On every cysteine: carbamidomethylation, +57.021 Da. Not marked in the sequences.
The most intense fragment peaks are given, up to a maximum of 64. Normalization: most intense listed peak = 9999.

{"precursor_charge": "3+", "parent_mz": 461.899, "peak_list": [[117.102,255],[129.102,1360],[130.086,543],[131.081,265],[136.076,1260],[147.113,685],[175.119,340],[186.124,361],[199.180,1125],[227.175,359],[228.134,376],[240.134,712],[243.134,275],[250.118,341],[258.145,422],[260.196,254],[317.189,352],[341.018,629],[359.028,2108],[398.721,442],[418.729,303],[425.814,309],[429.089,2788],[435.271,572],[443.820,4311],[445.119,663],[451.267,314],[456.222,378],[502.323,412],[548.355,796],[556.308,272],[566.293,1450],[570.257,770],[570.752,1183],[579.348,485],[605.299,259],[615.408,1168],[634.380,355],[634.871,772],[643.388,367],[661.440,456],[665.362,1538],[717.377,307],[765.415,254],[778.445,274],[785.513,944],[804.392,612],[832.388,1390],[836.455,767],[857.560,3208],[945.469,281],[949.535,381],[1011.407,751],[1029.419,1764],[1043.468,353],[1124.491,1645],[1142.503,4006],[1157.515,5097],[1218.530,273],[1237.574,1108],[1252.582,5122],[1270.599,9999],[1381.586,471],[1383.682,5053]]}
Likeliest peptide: ILNVPQELYEK with a calcium ion in place of two protons (+37.947 Da); the site is not settled 0.90
Protein match: Acetyl-CoA carboxylase 1 (ACACA, Q13085) | Organism: Homo sapiens | Observed mass: 1382.675 Da
Ions assigned:
129.102  y1-H2O
130.086  y1-NH3
136.076  Imm-Y
147.113  y1
199.180  a2
227.175  b2
258.145  y2-H2O
456.222  parent-NH3^3
570.257  y9-H2O^2
570.752  y9-NH3^2
804.392  a7
832.388  b7
945.469  b8
1043.468  y8
1157.515  y9
1237.574  b10
1252.582  y10-H2O
1270.599  y10
1383.682  parent

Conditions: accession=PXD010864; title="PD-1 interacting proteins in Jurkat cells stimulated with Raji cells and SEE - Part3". The sample derives from Homo sapiens. Digestion was done with trypsin. Spectrometer: Orbitrap Fusion Lumos. Fragment peaks have been charge-reduced to 1+ wherever their charge could be determined.